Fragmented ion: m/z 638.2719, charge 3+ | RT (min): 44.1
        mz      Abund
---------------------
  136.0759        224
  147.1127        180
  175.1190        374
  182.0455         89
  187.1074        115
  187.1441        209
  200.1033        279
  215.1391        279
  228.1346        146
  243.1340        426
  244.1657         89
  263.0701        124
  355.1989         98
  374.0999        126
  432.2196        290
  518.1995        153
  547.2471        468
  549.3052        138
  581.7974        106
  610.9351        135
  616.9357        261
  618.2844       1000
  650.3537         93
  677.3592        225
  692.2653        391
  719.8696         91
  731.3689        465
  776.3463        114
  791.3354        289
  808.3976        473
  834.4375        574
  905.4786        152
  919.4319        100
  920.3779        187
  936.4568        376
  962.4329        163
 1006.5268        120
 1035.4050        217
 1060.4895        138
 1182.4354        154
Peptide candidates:
1) SSDRMDVEDM[Oxidation]LADQER, 99%
Elemental formula: C73H121N23O33S2 | Matched intensity: 45% | Cleavages seen: 9 of 15 | From protein: All0748 (Esi_0100_0070, D8LCB7) | Position in protein: 285-300 | Order taken from the database: S1-D6, Q14-E15
Assigned peaks:
y1	175.12
internal DM[Oxidation]	263.07
y3	432.22
internal DRMD	518.20
y4	547.25
precursor-CH4SO(3+)	616.94
y5	618.28
b6	692.27
y6	731.37
b7	791.34
b8	920.38
b9	1035.41
b10	1182.44

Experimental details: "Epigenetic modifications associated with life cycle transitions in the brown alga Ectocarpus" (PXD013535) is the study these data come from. The sample derives from Ectocarpus siliculosus. Experimental condition: strain: Ec32; material: histones from isolated nuclei; extract: acid-extracted histones, SDS-PAGE gel band, protease digest. The proteins had been digested by trypsin. Fragmentation by HCD; spectra measured on Q Exactive HF-X.